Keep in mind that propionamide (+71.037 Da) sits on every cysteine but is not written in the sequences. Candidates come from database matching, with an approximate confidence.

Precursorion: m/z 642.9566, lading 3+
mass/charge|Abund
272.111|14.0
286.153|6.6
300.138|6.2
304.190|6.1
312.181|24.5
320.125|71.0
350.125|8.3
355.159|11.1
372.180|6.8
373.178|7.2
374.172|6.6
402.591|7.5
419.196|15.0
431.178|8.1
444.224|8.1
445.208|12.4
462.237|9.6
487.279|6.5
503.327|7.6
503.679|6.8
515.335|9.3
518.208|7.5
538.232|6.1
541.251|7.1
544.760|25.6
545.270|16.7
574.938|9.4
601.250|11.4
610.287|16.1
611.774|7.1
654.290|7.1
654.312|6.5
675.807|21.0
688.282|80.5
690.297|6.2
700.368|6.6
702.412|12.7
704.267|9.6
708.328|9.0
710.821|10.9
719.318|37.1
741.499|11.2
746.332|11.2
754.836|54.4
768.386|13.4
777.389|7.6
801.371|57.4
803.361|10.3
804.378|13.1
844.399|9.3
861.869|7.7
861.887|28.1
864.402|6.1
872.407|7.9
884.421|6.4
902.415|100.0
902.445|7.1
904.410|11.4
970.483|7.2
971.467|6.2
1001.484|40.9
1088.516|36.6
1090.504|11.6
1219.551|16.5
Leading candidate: GFDVASMMSVTLSCDHR
Estimated confidence: 99%
Other contenders: none close
Mods: only the fixed ones
Elemental formula: C79H127N23O27S3
Monoisotopic mass: 1925.8434 Da
Error: +2.4 ppm
Share of listed intensity explained: 63%
Bonds covered: 13 of 16
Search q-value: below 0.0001
From protein: Dihydrolipoyllysine-residue acetyltransferase component of pyruvate dehydrogenase complex, mitochondrial (DLAT, P10515)
Residues: 605-621
Taxon: Homo sapiens
Measured neutral mass: 1925.848 Da
Order taken from the database: G1-F2, C14-D15, H16-R17
Fragment matches: y7 = 902.415 | y5 = 688.282 | b3 = 320.125 | y6 = 801.371 | y13(2+) = 754.836 | y8 = 1001.484 | y12(2+) = 719.318 | y9 = 1088.516 | y15(2+) = 861.887 | y9(2+) = 544.760 | y2 = 312.181 | y11(2+) = 675.807 | y10 = 1219.551 | y10(2+) = 610.287 | b4 = 419.196 | y14(2+) = 804.378 | y4 = 601.250 | y13-NH3(2+) = 746.332 | b7-H2O = 690.297

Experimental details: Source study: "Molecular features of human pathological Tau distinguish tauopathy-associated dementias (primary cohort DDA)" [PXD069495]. The sample was sourced from Homo sapiens. Recorded for this sample: material: cerebral cortex; clinical group: chronic traumatic encephalopathy; extract: sarkosyl-insoluble fraction. The protease used was trypsin. Spectrometer: timsTOF Pro.